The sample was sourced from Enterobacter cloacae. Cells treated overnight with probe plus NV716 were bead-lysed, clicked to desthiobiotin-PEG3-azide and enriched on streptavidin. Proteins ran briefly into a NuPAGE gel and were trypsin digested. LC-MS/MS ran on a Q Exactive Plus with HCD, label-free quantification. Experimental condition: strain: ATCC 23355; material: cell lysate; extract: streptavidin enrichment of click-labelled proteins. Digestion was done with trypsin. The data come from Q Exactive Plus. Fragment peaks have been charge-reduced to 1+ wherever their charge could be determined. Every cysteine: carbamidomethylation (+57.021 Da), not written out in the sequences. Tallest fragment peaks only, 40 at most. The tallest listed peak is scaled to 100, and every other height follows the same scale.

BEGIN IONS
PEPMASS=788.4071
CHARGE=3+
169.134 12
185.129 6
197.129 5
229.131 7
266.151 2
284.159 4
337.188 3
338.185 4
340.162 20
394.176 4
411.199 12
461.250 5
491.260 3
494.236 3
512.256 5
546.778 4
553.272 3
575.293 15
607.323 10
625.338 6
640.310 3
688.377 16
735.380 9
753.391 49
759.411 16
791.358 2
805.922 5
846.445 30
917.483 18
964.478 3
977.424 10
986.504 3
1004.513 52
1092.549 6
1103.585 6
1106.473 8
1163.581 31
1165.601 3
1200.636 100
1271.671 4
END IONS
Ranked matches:
1. ISHSSIQPGGQAPVSASALNANTR, 0.99
Mods: none; Calculated monoisotopic mass: 2362.1989 Da; Precursor mass error: +0.2 ppm; Share of listed intensity explained: 91%; Cleavages seen: 15 of 23; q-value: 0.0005; Order taken from the database: I1-H3, P8-G10, A21-R24
Peaks accounted for: 169.134 [int PV-CO] | 185.129 [int AL] | 197.129 [int PV] | 266.151 [int PVS-H2O] | 284.159 [int PVS] | 338.185 [b3] | 340.162 [int QPGG] | 411.199 [int PGGQA] | 461.250 [y4] | 494.236 [b5-H2O] | 512.256 [b5] | 546.778 [b11²⁺] | 575.293 [y5] | 607.323 [b6-H2O] | 625.338 [b6] | 688.377 [y6] | 735.380 [b7-H2O] | 753.391 [b7] | 759.411 [y7] | 805.922 [y17²⁺] | 846.445 [y8] | 917.483 [y9] | 964.478 [b10] | 986.504 [y10-H2O] | 1004.513 [y10] | 1092.549 [b11] | 1103.585 [y11] | 1163.581 [b12] | 1200.636 [y12] | 1271.671 [y13]